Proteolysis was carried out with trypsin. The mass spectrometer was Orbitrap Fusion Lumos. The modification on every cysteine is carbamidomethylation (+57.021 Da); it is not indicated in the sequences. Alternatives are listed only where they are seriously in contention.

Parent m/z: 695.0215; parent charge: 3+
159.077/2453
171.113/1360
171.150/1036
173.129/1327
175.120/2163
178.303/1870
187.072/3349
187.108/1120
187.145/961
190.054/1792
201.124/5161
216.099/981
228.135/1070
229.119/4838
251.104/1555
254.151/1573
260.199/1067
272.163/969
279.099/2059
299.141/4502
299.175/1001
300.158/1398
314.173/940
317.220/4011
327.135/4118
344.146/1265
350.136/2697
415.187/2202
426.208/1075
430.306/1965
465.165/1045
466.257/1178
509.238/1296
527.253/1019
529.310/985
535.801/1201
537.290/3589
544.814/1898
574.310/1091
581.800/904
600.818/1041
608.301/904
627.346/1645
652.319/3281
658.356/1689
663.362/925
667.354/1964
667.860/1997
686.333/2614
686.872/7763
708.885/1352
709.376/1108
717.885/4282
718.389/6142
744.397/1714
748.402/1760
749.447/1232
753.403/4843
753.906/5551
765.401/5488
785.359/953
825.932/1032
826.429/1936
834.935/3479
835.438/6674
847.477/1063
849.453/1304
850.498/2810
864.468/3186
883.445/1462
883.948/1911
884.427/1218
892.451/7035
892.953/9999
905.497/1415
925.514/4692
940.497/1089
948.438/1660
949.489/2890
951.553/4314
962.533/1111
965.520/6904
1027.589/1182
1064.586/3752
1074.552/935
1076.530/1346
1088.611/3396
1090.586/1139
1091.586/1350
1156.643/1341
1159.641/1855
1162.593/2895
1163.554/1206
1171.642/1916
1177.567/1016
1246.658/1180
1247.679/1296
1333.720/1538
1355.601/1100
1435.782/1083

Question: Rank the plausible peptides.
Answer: ADIDYATSSAHTTYGVIGIK
Chance of being right: 0.99
Next best: n/a

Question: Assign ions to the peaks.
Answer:
y2 +IK	260.199
y3 +G	317.220
y4 +I	430.306
y7 +YGV	749.447
y8 +T	850.498
y9 +T	951.553
y10 +H	1088.611
y10 2+	544.814
y11 +A	1159.641
y12 +S	1246.658
y13 +S	1333.720
y13 2+	667.354
y14 2+ +T	717.885
y15 2+ +A	753.403
y16 2+ +Y	834.935
y17 2+ +D	892.451
b2 +AD	187.072
b3 +I	300.158
b4 +D	415.187
y10-H2O 2+	535.801
y13-H2O 2+	658.356
y14-H2O 2+	708.885
y14-NH3 2+	709.376
y15-H2O 2+	744.397
y16-H2O 2+	825.932
y16-NH3 2+	826.429
y17-H2O 2+	883.445
y17-NH3 2+	883.948
a2	159.077
a3	272.163
internal-DID	344.146
internal-DYA	350.136
y13 2+ isotope	667.860
y14 2+ isotope	718.389
y15 2+ isotope	753.906
y16 2+ isotope	835.438
y17 2+ isotope	892.953

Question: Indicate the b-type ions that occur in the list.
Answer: b2, b3 and b4.

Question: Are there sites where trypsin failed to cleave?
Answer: Missed sites: 0.

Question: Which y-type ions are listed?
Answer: y2, y3, y4, y7, y8, y9, y10, y11, y12, y13, y14, y15, y16 and y17.

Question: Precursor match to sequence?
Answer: Theory gives m/z 695.0163; the error is then +7.5 ppm.